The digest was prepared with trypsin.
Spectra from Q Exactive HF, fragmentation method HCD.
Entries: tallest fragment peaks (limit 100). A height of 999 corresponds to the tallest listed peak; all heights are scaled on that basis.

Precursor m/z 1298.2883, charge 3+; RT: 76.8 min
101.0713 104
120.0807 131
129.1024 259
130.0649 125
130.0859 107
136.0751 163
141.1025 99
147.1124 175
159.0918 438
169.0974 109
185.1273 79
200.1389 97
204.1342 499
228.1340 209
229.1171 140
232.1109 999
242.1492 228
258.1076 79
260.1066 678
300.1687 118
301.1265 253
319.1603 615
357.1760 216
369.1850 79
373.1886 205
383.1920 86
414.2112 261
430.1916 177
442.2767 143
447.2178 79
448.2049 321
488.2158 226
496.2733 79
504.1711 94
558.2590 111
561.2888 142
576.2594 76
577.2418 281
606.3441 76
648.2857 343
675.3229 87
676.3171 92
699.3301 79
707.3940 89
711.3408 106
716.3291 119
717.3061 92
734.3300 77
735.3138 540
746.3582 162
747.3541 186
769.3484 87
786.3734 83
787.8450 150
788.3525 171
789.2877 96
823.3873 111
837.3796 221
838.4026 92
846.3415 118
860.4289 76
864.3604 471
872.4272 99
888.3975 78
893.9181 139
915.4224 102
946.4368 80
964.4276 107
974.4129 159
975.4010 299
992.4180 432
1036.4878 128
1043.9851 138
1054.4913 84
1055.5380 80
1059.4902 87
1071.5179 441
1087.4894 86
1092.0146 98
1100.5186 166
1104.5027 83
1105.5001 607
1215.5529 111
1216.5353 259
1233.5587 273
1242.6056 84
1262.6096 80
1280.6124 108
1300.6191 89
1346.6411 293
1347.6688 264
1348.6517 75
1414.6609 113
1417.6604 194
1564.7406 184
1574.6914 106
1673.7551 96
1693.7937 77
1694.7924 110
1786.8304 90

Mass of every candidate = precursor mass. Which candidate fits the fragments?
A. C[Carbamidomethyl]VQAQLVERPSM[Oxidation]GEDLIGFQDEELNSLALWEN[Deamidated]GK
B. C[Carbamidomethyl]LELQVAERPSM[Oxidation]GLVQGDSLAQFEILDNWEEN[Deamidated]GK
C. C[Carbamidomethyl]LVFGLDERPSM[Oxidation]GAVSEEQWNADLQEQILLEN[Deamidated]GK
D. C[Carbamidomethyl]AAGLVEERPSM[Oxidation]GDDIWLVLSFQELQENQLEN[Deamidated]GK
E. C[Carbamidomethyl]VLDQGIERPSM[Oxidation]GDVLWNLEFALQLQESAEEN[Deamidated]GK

E (C[Carbamidomethyl]VLDQGIERPSM[Oxidation]GDVLWNLEFALQLQESAEEN[Deamidated]GK).

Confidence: fairly confident
Assigned peaks: 101.0713 imm(Q); 120.0807 imm(F); 129.1024 y1-H2O; 130.0859 y1-NH3; 147.1124 y1; 159.0918 imm(W); 185.1273 AL internal; 200.1389 NL-CO internal; 204.1342 y2; 228.1340 NL internal; 229.1171 LD internal; 232.1109 a2; 242.1492 LQ internal; 258.1076 QE internal; 260.1066 b2; 300.1687 LW internal; 301.1265 WN internal; 319.1603 y3; 357.1760 LDQ internal; 373.1886 b3; 414.2112 LWN internal; 430.1916 y4-H2O; 448.2049 y4; 488.2158 b4; 504.1711 PSM[Oxidation]GD internal; 577.2418 y5; 648.2857 y6; 717.3061 y7-H2O; 735.3138 y7; 769.3484 b7-NH3; 786.3734 b7; 787.8450 b14^2; 788.3525 b14^2 13C; 837.3796 b15^2; 838.4026 y15-H2O^2; 846.3415 y8-H2O; 864.3604 y8; 893.9181 b16^2; 915.4224 b8; 974.4129 y9-H2O; 975.4010 y9-NH3; 992.4180 y9; 1043.9851 b18^2; 1054.4913 b9-NH3; 1071.5179 b9; 1087.4894 y10-H2O; 1092.0146 b19-NH3^2; 1100.5186 b19^2; 1105.5001 y10; 1215.5529 y11-H2O; 1216.5353 y11-NH3; 1233.5587 y11; 1346.6411 y12; 1417.6604 y13; 1564.7406 y14; 1574.6914 b14; 1673.7551 b15; 1693.7937 y15; 1694.7924 y30-NH3^2; 1786.8304 b16